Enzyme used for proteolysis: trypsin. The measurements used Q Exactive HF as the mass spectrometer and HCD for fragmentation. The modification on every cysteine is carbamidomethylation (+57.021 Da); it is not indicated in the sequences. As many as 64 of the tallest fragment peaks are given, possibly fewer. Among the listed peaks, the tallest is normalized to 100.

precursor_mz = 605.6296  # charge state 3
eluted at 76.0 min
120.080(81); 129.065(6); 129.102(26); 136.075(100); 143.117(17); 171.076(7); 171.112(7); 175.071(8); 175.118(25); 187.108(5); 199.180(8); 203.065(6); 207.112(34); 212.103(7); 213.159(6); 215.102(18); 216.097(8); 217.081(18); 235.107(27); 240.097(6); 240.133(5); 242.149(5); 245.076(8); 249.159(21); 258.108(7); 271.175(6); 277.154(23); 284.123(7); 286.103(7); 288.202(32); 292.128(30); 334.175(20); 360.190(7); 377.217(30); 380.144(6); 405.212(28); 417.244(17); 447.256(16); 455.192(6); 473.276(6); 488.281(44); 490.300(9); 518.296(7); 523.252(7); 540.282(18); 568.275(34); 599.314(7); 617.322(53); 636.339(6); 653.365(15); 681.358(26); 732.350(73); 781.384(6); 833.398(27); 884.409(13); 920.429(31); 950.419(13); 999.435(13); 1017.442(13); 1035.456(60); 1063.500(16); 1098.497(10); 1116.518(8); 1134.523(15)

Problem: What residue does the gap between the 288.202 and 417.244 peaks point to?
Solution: The gap is 129.042, which matches glutamate (E), residue mass 129.043.

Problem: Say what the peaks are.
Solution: y1 +R (175.118), y2 +I (288.202), y3 +E (417.244), y4 +A (488.281), y5 +E (617.322), y6 +D (732.350), y7 +T (833.398), y8 +S (920.429), y9 +D (1035.456), y10 +V (1134.523), b2 +YA (235.107), b3 +G (292.128), b4 +I (405.212), b5 +Y (568.275), b6 +I (681.358), y2-NH3 (271.175), y5-H2O (599.314), y9-H2O (1017.442), y10-H2O (1116.518), a2 (207.112), a4 (377.217), a5 (540.282), a6 (653.365), internal-AG (129.065), internal-GI-CO (143.117), internal-GI (171.112), internal-DS-CO (175.071), internal-VD-CO (187.108), internal-DS (203.065), internal-IV (213.159), internal-VD (215.102), internal-TD (217.081), internal-AGI (242.149), internal-DE (245.076), internal-IY-CO (249.159), internal-IY (277.154), internal-GIY (334.175), internal-GIYI (447.256), imm. Y (136.075)

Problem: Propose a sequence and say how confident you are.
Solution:
- YAGIYIVDSTDEAEIR (confidence 0.99)